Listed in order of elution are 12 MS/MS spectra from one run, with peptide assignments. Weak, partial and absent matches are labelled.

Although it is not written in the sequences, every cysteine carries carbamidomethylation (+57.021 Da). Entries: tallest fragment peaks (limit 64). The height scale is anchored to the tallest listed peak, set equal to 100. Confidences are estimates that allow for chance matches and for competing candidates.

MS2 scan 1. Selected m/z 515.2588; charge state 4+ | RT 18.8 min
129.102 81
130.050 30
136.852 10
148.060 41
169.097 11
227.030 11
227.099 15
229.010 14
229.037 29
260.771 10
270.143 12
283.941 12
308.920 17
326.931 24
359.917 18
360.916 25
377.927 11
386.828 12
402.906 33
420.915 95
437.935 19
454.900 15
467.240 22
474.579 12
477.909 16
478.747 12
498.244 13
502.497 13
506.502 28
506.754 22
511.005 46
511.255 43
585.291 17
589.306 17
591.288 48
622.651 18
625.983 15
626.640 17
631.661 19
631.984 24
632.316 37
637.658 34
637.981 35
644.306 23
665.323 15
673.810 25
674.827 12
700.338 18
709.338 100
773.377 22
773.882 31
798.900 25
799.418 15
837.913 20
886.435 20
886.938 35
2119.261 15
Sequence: KGTPEKANERAGLREGSEE
Estimated probability: 90%
Ions assigned:
709.338 y13^2
591.288 y16^3
511.005 parent-NH3^4
511.255 parent-NH3^4 13C
148.060 y1
886.938 y16^2 13C
637.658 b18^3
773.882 y14^2 13C
130.050 y1-H2O
673.810 y12^2
773.377 y14^2
886.435 y16^2
837.913 y15^2
700.338 y13-H2O^2
270.143 b3-NH3
169.097 b2-NH3

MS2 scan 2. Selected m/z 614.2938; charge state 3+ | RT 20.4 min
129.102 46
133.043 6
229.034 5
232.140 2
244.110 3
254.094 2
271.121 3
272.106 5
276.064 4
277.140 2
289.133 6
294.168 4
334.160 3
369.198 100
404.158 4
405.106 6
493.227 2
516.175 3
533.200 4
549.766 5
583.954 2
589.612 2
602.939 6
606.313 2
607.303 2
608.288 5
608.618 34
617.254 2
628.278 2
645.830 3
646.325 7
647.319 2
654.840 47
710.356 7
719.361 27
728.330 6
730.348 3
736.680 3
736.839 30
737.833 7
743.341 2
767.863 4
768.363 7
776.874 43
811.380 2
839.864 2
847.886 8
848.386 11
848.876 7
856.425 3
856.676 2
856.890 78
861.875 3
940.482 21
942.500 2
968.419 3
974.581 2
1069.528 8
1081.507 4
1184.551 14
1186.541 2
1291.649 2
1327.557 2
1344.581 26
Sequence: KCDEPILSNRSGDHRG
Estimated probability: 99%
Ions assigned:
369.198 y3
856.890 y15^2
654.840 y12^2
776.874 y14^2
608.618 parent-NH3^3
736.839 b13^2
719.361 y13^2
848.386 y15-NH3^2
847.886 y15-H2O^2
710.356 y13-H2O^2
646.325 y12-NH3^2
768.363 y14-NH3^2
133.043 Imm-C(cam)
289.133 b2
405.106 internal CDE
728.330 b13-NH3^2
608.288 parent-H2O^3
549.766 y10^2
272.106 b2-NH3
404.158 b3
767.863 y14-H2O^2
276.064 internal CD
294.168 internal HR
533.200 b4
1081.507 y10-NH3
271.121 b2-H2O
645.830 y12-H2O^2
968.419 y9-NH3
856.425 b7
516.175 b4-NH3
606.313 y11^2
493.227 y9^2
743.341 b6
628.278 y6
232.140 y2
607.303 b10^2
1291.649 y12-NH3

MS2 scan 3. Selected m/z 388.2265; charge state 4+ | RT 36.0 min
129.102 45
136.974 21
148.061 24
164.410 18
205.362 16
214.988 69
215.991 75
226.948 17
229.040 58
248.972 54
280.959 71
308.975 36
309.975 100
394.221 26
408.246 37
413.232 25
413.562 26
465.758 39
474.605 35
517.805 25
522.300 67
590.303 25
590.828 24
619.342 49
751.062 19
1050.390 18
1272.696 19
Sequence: KALGHLDLSGNRLR
Estimated probability: 90%
Ions assigned:
522.300 y9^2
619.342 y11^2
465.758 y8^2
408.246 y7^2
474.605 y13^3
394.221 y10^3
413.232 y11^3
590.828 y10^2

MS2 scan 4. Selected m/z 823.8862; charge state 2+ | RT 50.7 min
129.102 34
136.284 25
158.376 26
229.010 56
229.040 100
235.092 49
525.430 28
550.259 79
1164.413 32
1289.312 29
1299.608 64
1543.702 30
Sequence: KQDLPNAM(ox)NAAEITD
Estimated probability: 60%
Ions assigned:
550.259 b10^2
1299.608 b12
235.092 y2

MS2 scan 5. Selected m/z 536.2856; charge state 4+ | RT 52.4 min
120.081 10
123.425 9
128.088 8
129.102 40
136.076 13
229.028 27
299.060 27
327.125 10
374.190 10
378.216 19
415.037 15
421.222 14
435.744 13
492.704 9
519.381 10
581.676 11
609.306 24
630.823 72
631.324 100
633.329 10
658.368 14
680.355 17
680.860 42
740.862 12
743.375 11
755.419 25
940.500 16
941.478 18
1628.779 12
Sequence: KNMQTSGRLSNVAPPCILR
Estimated probability: 60%
Ions assigned:
755.419 y6
609.306 b11^2
378.216 y6^2
941.478 y17-H2O^2
658.368 y5
374.190 b3

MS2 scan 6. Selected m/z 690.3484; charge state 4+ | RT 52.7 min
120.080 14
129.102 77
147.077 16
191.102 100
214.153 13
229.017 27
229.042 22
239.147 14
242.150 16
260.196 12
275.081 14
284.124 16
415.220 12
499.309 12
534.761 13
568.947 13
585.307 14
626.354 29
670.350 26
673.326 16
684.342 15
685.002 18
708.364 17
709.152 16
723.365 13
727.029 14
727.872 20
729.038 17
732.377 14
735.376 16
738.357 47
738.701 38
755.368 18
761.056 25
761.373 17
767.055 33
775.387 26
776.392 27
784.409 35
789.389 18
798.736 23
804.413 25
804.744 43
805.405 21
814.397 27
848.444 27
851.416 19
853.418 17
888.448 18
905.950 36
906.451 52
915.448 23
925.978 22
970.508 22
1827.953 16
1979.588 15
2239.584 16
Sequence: KQIQQLESNNRDLQDKNCLLETA
Estimated probability: 90%
Ions assigned:
191.102 y2
906.451 b15^2 13C
738.357 b18^3
905.950 b15^2
784.409 b13^2
626.354 b5
848.444 b14^2
670.350 b11^2
727.872 b12^2
685.002 b17^3
120.080 b2-H2O^2
239.147 b2-H2O
415.220 y4-H2O

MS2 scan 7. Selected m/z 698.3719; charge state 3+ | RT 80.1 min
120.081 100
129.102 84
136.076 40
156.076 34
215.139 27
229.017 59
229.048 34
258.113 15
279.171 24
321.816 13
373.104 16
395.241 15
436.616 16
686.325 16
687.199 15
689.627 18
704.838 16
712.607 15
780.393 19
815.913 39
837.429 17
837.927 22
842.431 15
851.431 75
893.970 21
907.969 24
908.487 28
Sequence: KQVDPAYTGRVGASEAALFL
Estimated probability: 60%
Ions assigned:
120.081 b2-H2O^2
851.431 b17^2
136.076 Imm-Y
815.913 b16^2
279.171 y2
907.969 b18^2
780.393 b15^2
842.431 b17-H2O^2

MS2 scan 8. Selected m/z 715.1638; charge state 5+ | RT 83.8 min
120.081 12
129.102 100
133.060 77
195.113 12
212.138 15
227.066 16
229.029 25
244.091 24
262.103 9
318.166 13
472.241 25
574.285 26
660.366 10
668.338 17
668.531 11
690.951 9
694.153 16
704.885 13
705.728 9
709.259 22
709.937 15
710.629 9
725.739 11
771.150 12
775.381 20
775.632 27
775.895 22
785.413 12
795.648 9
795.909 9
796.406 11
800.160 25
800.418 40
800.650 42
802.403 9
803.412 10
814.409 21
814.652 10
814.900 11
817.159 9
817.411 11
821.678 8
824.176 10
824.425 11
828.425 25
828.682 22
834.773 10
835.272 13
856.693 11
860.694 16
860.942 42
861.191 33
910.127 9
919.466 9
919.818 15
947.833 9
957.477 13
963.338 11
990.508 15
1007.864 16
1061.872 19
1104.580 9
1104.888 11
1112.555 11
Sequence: KEVDPQGQRTIGVITKLDLM(ox)DEGTDARDVLEN
Estimated probability: 90%
Ions assigned:
133.060 y1
828.425 b22^3
472.241 b4
244.091 y2-H2O
704.885 b13^2
785.413 b21^3
660.366 b18^3
262.103 y2
919.466 b25^3

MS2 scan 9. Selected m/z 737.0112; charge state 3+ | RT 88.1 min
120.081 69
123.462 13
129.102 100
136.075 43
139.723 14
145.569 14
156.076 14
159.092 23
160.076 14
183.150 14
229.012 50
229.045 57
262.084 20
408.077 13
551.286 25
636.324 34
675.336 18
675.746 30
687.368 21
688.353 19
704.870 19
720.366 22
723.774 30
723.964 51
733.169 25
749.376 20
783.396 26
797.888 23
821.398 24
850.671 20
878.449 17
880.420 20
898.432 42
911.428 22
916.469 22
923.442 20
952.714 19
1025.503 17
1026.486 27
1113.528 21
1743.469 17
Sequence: KFFQPTEM(ox)ASQDFFQRW
Estimated probability: 90%
Ions assigned:
120.081 Imm-F
898.432 y6
636.324 y4
1026.486 y7
783.396 y5
159.092 Imm-W
1113.528 y8
880.420 y6-H2O
878.449 b7
1025.503 b8

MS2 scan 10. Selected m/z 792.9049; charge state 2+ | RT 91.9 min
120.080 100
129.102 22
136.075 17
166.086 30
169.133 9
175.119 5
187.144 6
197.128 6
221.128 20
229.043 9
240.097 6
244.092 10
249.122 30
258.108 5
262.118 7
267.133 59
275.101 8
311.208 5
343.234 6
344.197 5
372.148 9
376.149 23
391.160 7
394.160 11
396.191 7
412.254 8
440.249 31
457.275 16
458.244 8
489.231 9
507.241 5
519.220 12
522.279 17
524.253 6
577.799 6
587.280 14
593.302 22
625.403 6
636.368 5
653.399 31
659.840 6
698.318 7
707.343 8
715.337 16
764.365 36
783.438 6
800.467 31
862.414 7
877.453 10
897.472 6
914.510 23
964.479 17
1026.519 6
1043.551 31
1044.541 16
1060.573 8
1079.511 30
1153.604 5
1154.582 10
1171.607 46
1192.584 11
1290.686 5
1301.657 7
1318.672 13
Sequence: KTLNPVFNEQFTF
Estimated probability: 99%
Ions assigned:
120.080 Imm-F
267.133 y2
1171.607 b10
800.467 b7
1043.551 b9
440.249 b4-NH3
653.399 b6
166.086 y1
249.122 y2-H2O
914.510 b8
522.279 b9^2
457.275 b4
715.337 internal PVFNEQ
587.280 internal PVFNE
1318.672 b11
519.220 internal FNEQ
1154.582 b10-NH3
244.092 internal NE
169.133 internal PV-CO
372.148 internal NEQ
391.160 internal FNE
1301.657 b11-NH3
396.191 y3-H2O
262.118 internal FN
659.840 b11^2
343.234 b3
1026.519 b9-NH3
625.403 a6
783.438 b7-NH3
897.472 b8-NH3
197.128 internal PV
240.097 internal EQ-H2O
577.799 b10-NH3^2
524.253 y4-H2O
258.108 internal EQ
344.197 internal PVF
1153.604 b10-H2O
636.368 b6-NH3
1290.686 a11

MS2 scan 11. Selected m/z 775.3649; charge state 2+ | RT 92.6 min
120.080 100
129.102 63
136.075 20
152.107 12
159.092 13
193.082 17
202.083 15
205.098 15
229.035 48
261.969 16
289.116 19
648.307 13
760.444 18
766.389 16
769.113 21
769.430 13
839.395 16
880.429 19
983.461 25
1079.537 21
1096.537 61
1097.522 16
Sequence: KNSQSFFSGLFGGSS
Estimated probability: 90%
Ions assigned:
120.080 Imm-F
1096.537 b10
983.461 b9
1079.537 b10-NH3
289.116 y4-H2O
193.082 y2
839.395 b7
202.083 internal NS
205.098 internal FG

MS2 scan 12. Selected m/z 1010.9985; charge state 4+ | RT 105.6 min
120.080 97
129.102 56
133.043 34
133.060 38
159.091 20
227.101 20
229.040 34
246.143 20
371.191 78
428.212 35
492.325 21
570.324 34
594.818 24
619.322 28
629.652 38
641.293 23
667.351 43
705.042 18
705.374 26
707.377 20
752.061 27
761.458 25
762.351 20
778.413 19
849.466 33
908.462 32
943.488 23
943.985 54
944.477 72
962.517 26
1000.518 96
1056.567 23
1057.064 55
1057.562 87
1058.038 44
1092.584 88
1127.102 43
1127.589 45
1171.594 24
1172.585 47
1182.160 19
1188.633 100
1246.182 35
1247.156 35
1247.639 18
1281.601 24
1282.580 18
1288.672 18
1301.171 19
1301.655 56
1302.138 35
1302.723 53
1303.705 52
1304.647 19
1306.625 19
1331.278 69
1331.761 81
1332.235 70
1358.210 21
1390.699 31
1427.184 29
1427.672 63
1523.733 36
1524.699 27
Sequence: KEAPDGCPDHVLRALGVALLACFCSDPELAAHPQVLN
Estimated probability: 90%
Ions assigned:
1188.633 y11
120.080 Imm-F
1000.518 b19^2
1092.584 b21^2
1057.562 b20^2 13C
1057.064 b20^2
943.985 b18^2
1172.585 b22^2
667.351 b19^3
133.060 y1
629.652 b18^3
570.324 y5
133.043 Imm-C(cam)
849.466 y8
908.462 b17^2
1390.699 y13
1427.184 b26^2
619.322 internal PELAAH
705.374 b20^3 13C
594.818 y11^2
1171.594 y11-NH3
707.377 y6
246.143 y2
778.413 y7
705.042 b20^3

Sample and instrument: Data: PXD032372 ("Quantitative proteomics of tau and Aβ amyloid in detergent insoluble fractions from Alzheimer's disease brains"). The biological material was derived from Homo sapiens. Experimental condition: material: frontal cortex; clinical group: Alzheimer's disease. Digestion of the proteins employed Lys-N. Mass spectrometer Orbitrap Eclipse, fragmentation HCD.